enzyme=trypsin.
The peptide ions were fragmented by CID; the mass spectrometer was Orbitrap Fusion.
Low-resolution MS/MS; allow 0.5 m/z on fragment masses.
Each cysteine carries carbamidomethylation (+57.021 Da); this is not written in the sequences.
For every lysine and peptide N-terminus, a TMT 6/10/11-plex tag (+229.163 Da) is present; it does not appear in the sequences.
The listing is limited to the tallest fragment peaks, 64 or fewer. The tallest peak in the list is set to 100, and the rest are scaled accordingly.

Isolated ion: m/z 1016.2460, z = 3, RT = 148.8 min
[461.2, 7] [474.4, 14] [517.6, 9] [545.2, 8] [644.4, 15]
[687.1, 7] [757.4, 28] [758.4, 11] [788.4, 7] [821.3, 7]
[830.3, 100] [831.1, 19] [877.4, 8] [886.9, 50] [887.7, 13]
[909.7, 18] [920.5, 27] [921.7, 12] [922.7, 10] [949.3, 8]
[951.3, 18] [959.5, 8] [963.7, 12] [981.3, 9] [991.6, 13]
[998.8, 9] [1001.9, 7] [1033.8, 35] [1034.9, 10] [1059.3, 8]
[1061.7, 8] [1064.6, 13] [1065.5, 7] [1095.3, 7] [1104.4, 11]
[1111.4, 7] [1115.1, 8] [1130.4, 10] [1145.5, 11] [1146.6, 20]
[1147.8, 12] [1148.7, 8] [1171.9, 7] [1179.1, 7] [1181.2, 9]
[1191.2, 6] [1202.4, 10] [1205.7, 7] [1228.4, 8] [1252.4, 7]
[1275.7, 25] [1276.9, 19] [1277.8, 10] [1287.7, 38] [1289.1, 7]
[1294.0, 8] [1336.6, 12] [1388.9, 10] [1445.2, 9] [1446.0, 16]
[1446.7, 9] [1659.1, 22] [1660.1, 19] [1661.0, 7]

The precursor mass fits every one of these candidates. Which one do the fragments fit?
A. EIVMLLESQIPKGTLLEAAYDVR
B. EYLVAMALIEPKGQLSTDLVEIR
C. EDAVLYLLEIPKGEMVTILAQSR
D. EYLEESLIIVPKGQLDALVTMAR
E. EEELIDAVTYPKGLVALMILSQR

C, which is EDAVLYLLEIPKGEMVTILAQSR.

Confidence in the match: 0.99
Peak assignments:
y7: 788.4
y13: 1659.1
y13++: 830.3
y14++: 886.9
y15++: 951.3
y19++: 1202.4
y21++: 1287.7
b2: 474.4
b3: 545.2
b4: 644.4
b5: 757.4
b6: 920.5
b7: 1033.8
b8: 1146.6
b9: 1275.7
b10: 1388.9
b16++: 1130.4
b19++: 1294.0
y16-H2O++: 998.8
b17-H2O++: 1171.9
b18-H2O++: 1228.4
b5 isotope: 758.4
b7 isotope: 1034.9
b9 isotope: 1276.9
y13 isotope: 1660.1